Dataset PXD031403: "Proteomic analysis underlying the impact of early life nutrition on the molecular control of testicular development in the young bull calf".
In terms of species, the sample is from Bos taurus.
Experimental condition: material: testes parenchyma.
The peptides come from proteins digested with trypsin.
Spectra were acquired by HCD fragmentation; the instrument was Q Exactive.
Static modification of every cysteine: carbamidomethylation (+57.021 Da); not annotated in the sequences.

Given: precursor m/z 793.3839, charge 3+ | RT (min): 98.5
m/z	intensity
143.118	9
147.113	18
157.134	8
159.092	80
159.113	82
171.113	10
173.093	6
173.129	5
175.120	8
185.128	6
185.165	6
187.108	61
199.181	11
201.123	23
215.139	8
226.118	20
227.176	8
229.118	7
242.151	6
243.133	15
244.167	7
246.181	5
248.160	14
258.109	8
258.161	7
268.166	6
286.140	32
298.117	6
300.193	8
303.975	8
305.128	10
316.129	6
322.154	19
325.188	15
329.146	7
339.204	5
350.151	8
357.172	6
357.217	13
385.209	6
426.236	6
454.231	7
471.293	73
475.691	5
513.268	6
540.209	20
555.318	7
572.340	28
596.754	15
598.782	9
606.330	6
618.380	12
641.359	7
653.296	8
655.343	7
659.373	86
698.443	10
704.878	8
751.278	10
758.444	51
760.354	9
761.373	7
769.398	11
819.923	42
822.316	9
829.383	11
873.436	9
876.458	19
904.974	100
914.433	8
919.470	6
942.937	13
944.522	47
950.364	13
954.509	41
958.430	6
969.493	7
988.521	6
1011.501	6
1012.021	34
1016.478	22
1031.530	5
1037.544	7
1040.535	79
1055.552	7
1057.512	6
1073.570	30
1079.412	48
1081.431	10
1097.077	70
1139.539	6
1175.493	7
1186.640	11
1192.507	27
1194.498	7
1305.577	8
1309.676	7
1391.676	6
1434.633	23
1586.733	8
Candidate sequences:
* AGMSM[+15.9949]EQAQELLEWVSTPQVK [0.60]
* AGM[+15.9949]SMEQAQELLEWVSTPQVK [0.40]
Too few site-determining ions to place the modification firmly.
Species: Bos taurus
Ion assignments (top candidate):
147.113: y1
246.181: y2
471.293: y4
572.340: y5
659.373: y6
758.444: y7
944.522: y8
1073.570: y9
1186.640: y10
751.278: b7
822.316: b8
950.364: b9
1079.412: b10
1192.507: b11
1305.577: b12
1434.633: b13
357.217: y3-17
555.318: y5-17
641.359: y6-18
1055.552: y9-18
286.140: internal-STP
325.188: internal-PQV
329.146: internal-EQA
385.209: internal-VSTP
426.236: internal-TPQV
159.092: immonium W